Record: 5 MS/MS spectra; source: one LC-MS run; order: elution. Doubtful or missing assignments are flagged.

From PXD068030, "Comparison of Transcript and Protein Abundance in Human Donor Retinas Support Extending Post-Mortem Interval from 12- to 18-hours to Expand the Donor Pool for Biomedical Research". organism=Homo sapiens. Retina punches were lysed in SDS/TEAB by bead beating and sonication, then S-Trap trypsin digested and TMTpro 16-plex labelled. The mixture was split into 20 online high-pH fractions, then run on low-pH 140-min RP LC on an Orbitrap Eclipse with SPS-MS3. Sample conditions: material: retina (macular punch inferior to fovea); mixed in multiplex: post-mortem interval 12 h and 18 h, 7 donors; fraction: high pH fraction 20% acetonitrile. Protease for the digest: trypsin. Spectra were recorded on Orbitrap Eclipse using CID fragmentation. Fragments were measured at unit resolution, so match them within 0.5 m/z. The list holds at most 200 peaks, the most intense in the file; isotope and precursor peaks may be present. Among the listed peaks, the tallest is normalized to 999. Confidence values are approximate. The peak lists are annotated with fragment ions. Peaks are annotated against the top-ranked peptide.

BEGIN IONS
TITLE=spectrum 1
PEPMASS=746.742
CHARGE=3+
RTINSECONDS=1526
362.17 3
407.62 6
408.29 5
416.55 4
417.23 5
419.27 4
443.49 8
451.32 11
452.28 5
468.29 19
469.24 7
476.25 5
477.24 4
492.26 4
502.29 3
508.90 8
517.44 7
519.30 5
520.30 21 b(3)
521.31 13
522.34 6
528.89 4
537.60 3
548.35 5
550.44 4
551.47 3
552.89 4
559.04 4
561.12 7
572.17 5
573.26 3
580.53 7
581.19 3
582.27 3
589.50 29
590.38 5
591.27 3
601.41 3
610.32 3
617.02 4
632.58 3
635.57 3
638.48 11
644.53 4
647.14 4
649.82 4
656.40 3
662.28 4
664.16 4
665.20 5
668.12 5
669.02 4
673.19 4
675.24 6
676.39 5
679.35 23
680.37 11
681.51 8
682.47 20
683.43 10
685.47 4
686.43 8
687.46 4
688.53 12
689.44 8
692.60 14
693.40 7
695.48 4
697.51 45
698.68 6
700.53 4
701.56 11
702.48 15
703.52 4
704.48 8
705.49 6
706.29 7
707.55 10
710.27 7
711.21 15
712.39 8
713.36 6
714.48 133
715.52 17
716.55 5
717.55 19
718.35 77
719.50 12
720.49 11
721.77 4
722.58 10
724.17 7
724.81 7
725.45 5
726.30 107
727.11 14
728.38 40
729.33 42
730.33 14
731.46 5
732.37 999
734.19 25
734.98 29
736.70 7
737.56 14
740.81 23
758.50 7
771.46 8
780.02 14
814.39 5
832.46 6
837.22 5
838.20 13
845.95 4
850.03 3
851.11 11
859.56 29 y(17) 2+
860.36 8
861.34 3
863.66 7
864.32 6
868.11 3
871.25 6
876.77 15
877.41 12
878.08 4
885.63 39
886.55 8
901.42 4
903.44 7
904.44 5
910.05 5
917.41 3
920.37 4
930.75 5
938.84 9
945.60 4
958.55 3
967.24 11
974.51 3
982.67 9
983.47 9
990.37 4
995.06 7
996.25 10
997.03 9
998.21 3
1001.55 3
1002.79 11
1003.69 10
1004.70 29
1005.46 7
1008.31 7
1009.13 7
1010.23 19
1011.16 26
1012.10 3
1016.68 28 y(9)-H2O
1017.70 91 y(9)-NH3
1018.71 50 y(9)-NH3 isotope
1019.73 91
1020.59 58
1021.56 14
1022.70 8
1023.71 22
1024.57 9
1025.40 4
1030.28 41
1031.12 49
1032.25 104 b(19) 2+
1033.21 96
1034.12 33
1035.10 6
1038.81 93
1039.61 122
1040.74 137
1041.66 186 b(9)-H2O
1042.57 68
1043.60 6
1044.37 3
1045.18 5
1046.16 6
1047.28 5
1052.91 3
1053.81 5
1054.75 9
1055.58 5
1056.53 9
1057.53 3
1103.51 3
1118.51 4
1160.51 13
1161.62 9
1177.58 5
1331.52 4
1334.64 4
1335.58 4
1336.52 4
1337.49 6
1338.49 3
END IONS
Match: [TMTpro]-GGTPAGSARGSPTRPN[Deamidated]PPVR picked at isotope +1 (confidence 65%); or anything else (confidence 35%)

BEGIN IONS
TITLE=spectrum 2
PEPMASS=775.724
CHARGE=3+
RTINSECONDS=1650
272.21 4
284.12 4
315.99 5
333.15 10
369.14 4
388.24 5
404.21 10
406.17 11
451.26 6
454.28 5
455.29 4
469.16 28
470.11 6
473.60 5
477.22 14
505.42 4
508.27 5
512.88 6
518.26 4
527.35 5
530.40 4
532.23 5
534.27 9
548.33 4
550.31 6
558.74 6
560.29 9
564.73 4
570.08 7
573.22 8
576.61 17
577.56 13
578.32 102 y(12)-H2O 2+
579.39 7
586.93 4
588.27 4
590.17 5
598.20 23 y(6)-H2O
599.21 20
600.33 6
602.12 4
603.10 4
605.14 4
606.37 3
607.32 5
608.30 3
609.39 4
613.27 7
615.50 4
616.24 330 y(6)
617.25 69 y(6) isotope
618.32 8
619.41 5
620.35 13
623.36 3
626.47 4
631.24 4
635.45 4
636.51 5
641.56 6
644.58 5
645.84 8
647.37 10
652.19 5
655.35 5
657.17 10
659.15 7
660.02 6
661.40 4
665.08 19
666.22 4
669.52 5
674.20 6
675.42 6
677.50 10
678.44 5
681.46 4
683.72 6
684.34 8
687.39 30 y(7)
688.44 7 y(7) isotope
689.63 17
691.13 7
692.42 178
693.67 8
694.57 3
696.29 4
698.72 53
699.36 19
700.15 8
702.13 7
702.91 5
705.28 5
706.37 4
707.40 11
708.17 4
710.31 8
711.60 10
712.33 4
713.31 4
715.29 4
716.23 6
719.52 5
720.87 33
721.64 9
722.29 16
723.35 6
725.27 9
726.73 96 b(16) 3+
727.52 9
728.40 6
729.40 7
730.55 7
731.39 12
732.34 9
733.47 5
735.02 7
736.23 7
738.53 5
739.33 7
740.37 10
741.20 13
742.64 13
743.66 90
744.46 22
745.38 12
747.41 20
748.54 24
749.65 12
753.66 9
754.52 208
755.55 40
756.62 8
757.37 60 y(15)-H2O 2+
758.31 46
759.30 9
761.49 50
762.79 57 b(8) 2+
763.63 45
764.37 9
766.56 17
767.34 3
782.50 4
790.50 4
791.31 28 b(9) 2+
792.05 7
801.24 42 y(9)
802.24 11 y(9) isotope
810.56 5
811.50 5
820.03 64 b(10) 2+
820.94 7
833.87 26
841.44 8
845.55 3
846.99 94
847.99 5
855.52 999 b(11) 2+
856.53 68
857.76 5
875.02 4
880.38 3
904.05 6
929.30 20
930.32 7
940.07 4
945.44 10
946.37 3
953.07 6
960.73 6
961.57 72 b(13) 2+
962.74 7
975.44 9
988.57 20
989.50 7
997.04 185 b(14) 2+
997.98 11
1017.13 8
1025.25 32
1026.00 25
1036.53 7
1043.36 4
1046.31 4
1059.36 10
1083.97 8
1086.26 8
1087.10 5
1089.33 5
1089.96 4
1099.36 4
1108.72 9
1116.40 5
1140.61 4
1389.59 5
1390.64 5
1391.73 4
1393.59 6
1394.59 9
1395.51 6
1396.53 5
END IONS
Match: [TMTpro]-K[TMTpro]GDDQSR[Deamidated]QGGAPDAGQE (confidence 70%); or [TMTpro]-K[TMTpro]GDDQ[Deamidated]SRQGGAPDAGQE (confidence 10%); or [TMTpro]-K[TMTpro]GDDQSRQ[Deamidated]GGAPDAGQE (confidence 5%)
Localization is not certain.

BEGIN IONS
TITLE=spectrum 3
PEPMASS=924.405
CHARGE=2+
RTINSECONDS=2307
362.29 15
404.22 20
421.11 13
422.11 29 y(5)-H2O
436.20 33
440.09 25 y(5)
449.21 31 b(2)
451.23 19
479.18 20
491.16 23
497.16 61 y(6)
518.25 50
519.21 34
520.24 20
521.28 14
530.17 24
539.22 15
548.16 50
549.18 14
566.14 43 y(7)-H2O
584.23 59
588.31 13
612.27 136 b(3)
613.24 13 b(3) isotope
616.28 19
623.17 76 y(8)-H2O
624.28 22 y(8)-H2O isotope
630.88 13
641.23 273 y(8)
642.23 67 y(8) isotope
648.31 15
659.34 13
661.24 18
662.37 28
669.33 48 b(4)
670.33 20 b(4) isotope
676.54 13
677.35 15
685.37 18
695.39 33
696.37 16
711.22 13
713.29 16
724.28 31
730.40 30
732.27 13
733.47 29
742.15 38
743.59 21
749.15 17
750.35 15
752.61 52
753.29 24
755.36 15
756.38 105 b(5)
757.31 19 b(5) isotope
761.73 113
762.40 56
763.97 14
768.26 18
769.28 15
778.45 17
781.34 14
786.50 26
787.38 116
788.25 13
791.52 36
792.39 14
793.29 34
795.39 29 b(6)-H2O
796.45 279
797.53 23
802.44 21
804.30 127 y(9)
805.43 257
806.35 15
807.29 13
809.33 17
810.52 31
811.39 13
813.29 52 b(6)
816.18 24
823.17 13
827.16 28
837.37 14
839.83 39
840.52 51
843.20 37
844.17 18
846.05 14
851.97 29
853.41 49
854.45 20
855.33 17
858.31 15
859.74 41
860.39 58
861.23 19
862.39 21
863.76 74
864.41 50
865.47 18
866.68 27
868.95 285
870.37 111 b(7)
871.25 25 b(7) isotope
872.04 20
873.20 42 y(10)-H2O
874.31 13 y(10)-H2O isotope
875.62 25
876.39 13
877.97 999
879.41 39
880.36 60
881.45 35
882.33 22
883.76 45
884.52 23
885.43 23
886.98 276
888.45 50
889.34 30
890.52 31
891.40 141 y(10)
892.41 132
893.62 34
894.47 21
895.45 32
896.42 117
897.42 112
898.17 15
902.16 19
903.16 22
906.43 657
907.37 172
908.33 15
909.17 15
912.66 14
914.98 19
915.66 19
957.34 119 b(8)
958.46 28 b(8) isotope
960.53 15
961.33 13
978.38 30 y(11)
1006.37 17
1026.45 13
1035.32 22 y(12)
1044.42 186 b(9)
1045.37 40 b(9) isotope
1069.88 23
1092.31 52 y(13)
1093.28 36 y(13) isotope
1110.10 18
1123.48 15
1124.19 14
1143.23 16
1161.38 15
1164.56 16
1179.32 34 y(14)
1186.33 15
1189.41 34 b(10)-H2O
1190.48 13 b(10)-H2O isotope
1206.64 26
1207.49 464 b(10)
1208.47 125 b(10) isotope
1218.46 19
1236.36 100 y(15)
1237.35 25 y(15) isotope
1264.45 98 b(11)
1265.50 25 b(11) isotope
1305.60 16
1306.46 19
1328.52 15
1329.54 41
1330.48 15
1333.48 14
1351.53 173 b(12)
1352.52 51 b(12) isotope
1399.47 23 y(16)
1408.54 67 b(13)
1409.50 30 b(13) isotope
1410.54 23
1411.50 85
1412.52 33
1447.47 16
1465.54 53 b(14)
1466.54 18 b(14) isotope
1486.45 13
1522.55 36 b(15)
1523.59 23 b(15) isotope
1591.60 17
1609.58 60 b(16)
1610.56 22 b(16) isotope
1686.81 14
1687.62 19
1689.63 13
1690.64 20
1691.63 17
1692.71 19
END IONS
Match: [TMTpro]-GSYGSGGSSYGSGGGSYG (confidence 99%)
PTMs: a TMTpro tag on the N-terminus
Elemental formula: C71[13C]7H111N19[15N]2O31
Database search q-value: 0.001
Order not shown by the fragments: G1-S2, Y17-G18

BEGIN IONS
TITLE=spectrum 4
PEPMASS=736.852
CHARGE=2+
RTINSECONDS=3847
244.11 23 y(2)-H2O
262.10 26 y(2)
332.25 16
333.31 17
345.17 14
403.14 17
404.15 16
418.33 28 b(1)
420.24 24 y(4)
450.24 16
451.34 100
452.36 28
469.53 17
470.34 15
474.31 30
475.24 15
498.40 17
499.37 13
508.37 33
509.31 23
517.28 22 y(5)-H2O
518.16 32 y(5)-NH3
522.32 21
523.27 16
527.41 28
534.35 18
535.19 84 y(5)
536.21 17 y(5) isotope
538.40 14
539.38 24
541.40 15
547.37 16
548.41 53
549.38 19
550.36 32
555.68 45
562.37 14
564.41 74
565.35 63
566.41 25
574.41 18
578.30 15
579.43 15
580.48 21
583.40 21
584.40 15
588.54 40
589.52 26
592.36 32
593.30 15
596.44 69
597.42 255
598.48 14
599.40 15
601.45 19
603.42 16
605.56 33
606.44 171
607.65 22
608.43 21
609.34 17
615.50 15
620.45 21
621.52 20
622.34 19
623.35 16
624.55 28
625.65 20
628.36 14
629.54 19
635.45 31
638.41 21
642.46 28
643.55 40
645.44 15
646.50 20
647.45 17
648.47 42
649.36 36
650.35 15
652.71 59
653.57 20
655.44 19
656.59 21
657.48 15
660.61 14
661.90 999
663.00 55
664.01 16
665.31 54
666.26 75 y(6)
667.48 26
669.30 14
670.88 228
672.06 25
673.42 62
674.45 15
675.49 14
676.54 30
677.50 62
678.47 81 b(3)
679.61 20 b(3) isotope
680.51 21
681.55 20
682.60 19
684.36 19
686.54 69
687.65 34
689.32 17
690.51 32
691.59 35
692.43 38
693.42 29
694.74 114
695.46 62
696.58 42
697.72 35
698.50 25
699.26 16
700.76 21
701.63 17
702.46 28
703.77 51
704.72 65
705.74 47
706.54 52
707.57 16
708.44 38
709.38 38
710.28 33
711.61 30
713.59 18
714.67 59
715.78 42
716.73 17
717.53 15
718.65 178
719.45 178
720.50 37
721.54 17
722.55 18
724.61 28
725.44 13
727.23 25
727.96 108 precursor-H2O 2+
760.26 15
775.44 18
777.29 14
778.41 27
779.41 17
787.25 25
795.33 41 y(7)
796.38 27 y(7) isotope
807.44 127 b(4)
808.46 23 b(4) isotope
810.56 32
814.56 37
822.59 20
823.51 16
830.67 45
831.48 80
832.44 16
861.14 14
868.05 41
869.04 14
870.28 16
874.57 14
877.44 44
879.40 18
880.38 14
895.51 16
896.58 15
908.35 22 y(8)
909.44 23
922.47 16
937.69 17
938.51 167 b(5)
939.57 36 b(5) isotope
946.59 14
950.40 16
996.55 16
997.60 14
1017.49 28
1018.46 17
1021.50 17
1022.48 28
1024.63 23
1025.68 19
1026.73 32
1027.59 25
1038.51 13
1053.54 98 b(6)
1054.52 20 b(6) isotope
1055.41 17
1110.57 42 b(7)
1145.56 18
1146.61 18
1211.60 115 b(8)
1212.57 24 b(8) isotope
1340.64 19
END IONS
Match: [TMTpro]-LM[Oxidation]IEMDGTEN (confidence 99%)
PTMs: a TMTpro tag on the N-terminus and oxidation on M2
Elemental formula: C54[13C]7H102N12[15N]2O23S2
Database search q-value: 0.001
Order not shown by the fragments: E9-N10

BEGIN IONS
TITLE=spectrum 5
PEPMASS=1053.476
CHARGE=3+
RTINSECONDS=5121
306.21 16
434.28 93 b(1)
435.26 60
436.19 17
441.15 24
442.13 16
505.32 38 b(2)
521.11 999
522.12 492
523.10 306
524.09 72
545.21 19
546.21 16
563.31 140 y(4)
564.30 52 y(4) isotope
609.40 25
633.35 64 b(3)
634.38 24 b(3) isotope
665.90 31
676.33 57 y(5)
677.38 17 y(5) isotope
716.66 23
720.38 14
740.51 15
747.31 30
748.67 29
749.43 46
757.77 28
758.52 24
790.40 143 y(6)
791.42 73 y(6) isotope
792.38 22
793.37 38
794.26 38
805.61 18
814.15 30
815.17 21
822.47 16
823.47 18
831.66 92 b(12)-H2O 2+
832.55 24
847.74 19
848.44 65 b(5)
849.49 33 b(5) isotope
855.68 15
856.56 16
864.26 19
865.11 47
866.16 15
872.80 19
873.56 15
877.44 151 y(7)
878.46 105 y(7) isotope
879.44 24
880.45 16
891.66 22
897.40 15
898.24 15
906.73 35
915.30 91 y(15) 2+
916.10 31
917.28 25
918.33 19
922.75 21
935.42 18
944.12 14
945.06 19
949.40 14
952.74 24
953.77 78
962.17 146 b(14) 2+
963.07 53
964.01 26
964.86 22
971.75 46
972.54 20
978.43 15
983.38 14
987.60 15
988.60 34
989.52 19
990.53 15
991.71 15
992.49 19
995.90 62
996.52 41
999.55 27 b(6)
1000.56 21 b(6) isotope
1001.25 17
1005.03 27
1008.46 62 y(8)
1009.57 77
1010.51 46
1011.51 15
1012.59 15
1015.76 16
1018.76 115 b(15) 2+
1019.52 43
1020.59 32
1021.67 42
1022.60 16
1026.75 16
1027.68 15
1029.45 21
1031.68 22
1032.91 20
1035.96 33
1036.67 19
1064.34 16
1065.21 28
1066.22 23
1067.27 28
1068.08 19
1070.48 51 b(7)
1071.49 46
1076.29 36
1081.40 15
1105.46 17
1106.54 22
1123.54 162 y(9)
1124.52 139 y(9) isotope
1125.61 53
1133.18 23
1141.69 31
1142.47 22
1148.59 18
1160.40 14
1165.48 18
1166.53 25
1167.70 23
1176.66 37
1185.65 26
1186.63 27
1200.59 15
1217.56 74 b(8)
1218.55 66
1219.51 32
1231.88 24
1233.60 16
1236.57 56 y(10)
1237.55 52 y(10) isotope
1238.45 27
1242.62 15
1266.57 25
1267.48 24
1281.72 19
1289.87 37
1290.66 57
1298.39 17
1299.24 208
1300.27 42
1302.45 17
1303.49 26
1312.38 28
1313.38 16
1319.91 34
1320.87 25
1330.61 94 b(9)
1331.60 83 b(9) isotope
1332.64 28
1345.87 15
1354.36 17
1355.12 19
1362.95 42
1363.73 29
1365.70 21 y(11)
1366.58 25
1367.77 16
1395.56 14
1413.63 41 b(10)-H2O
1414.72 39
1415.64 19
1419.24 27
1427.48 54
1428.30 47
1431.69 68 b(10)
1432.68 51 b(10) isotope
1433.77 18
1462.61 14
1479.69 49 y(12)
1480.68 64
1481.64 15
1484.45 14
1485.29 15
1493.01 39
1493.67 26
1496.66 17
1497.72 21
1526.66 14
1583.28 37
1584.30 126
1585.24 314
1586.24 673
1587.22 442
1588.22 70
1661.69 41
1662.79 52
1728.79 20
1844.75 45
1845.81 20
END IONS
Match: [TMTpro]-EAQNTC[Trioxidation]AM[Oxidation]LTTFNEIDMSNIQEMR (confidence 90%)
PTMs: a TMTpro tag on the N-terminus, trioxidation on C6 and oxidation on M8
Elemental formula: C121[13C]7H209N33[15N]2O49S4
Order not shown by the fragments: N4-T5, T11-F12, Q21-R24